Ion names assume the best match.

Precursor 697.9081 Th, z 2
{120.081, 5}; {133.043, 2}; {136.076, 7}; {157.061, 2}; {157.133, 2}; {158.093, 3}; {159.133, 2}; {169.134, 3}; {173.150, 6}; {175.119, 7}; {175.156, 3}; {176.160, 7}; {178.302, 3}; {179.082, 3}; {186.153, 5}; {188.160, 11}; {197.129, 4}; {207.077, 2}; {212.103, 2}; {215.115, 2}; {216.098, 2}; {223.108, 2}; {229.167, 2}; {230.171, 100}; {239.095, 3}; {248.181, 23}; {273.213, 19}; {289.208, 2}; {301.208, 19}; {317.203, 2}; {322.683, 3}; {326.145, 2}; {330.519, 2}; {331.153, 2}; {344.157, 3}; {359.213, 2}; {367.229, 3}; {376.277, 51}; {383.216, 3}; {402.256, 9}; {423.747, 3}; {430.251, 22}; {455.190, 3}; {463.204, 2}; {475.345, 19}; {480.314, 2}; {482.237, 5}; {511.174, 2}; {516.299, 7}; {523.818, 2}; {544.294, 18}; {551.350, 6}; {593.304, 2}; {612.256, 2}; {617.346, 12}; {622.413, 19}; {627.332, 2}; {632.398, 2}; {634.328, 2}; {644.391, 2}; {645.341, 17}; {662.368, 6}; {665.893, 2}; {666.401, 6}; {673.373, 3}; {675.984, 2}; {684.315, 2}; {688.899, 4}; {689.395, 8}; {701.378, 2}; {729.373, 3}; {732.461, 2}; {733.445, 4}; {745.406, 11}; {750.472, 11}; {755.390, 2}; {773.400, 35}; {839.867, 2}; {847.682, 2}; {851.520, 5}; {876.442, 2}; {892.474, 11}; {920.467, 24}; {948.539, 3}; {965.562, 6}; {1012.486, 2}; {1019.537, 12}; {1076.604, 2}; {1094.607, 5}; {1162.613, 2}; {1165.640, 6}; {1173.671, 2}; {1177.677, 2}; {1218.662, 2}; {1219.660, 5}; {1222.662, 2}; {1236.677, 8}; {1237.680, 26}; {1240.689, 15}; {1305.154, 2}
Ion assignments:
376.277  y1
475.345  y2
622.413  y3
750.472  y4
851.520  y5
965.562  y6
1094.607  y7
301.208  b1
430.251  b2
544.294  b3
645.341  b4
773.400  b5
920.467  b6
1019.537  b7
732.461  y4-H2O
733.445  y4-NH3
367.229  y4-NH3^2
948.539  y6-NH3
1076.604  y7-H2O
627.332  b4-H2O
755.390  b5-H2O
273.213  a1
402.256  a2
516.299  a3
617.346  a4
745.406  a5
892.474  a6
688.899  parent-H2O^2
689.395  parent-NH3^2
216.098  internal-NT
326.145  internal-NTQ-H2O
344.157  internal-NTQ
120.081  F immonium
230.171  tag ion
Putative peptide: (tmt)-AENTQFVK(tmt) [0.99]
Elemental formula: C57[13C]8H105N13[15N]2O18; Precursor error: +3.3 ppm; Bond coverage: 7 of 7; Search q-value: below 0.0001; Source protein: Heme oxygenase 2 (Hmox2, O70252); Residues: 47-54; Residues the ladder does not order: none

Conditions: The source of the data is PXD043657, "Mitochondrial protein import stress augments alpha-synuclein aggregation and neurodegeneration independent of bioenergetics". The sample derives from Mus musculus. Mouse model of Parkinson disease expressing A53T alpha-synuclein was compared with the same model carrying a mild mitochondrial protein import clogger (Ant1 mutant). Detergent-insoluble fractions of spinal cord were analysed by TMT proteomics to find co-aggregating mitochondrial proteins. The sample: material: spinal cord, Triton X-100 insoluble fraction; extract: 0.5% Triton X-100 insoluble fraction. Digestion: trypsin. The instrument used was Orbitrap Fusion Lumos.